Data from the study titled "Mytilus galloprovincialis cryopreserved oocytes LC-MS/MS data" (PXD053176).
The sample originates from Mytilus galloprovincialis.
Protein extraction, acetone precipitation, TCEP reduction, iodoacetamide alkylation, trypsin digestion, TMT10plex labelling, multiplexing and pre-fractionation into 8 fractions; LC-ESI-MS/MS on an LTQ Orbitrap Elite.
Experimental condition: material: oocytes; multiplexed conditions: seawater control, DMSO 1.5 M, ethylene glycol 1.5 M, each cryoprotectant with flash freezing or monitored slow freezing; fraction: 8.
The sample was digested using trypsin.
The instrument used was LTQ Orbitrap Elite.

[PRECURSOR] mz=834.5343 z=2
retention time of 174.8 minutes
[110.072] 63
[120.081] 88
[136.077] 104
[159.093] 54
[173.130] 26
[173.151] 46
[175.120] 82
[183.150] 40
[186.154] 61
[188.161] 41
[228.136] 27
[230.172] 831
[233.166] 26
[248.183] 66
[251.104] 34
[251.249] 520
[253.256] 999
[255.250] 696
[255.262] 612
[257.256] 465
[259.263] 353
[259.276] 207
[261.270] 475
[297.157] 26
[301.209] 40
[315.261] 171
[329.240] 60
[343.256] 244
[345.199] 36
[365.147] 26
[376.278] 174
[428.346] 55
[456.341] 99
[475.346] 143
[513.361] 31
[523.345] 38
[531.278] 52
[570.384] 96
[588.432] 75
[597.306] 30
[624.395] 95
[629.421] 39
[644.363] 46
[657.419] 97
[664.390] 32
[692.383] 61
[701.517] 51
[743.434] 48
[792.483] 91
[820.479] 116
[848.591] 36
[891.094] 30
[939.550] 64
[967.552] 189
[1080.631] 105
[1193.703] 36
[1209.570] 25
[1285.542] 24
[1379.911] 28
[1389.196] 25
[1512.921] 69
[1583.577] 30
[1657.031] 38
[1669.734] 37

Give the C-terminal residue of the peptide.
It is lysine (K).

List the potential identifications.
[+229.1629]-LINSYFLIVK[+229.1629], almost certain

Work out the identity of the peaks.
230.172 is tag ion; 343.256 is b1+; 967.552 is b6+; 376.278 is y1+; 315.261 is a1+; 475.346 is y2+; 820.479 is b5+; 1080.631 is b7+; 136.077 is immonium Y; 456.341 is b2+; 657.419 is b4+; 570.384 is b3+; 792.483 is a5+; 120.081 is immonium F; 588.432 is y3+; 939.550 is a6+; 428.346 is a2+; 701.517 is y4+; 629.421 is a4+; 848.591 is y5+; 365.147 is internal NSY